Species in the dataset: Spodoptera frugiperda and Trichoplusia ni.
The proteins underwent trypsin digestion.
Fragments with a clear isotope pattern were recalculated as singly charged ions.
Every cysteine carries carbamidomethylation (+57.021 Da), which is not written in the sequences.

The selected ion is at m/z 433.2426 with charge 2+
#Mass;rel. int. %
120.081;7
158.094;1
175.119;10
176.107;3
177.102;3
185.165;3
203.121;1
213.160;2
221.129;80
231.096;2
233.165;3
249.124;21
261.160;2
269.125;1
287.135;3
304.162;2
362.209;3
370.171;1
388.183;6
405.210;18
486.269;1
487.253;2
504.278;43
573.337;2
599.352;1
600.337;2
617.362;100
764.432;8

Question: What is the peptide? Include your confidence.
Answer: TFLVTER (prob. 0.99)

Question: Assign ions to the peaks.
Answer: {"Imm-F": 120.081, "y1-NH3": 158.094, "y1": 175.119, "LV-CO internal": 185.165, "LV internal": 213.160, "a2": 221.129, "TE internal": 231.096, "FL-CO internal": 233.165, "b2": 249.124, "FL internal": 261.160, "y2-NH3": 287.135, "y2": 304.162, "b3": 362.209, "y3-NH3": 388.183, "y3": 405.210, "y4-H2O": 486.269, "y4-NH3": 487.253, "y4": 504.278, "y5-H2O": 599.352, "y5-NH3": 600.337, "y5": 617.362, "y6": 764.432}

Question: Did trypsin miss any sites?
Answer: None present.

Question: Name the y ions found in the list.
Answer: y1, y2, y3, y4, y5 and y6.

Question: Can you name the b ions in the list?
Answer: b2 and b3.

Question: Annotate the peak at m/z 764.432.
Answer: m/z 764.432: y6, the last 6 residues (FLVTER), charge 1+.